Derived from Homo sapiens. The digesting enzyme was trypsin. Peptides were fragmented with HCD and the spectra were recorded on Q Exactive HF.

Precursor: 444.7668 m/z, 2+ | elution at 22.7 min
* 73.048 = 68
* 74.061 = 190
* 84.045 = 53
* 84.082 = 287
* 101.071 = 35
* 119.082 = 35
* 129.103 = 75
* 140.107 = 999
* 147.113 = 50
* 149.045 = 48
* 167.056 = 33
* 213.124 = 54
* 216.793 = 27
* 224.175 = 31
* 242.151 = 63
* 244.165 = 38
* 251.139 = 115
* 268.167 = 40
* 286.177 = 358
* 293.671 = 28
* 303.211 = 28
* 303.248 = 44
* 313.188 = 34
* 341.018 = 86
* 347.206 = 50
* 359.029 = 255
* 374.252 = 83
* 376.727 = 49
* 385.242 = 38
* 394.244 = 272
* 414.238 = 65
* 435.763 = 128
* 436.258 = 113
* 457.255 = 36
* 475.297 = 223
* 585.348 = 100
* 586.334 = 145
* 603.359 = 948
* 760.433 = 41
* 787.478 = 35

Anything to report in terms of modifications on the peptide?
Yes. Modification list: propionylation on K2.

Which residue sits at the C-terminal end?
Lysine (K)

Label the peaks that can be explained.
ion	m/z
y1	147.113
y2	303.211
y3	374.252
y4	475.297
y5	603.359
y6	787.478
y6^2	394.244
b2	286.177
b3	414.238
y1-18	129.103
y5-18	585.348
y5-17	586.334
y5-17^2	293.671
y6-18^2	385.242
b2-18	268.167
a1	74.061
parent-18^2	435.763
parent-17^2	436.258
internal-K[Propionyl]Q	313.188
internal-QTAR	457.255
Imm-Q-17	84.045
Imm-K-17	84.082
Imm-Q	101.071

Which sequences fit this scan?
TK[Propionyl]QTARK
Confidence: very likely, 90%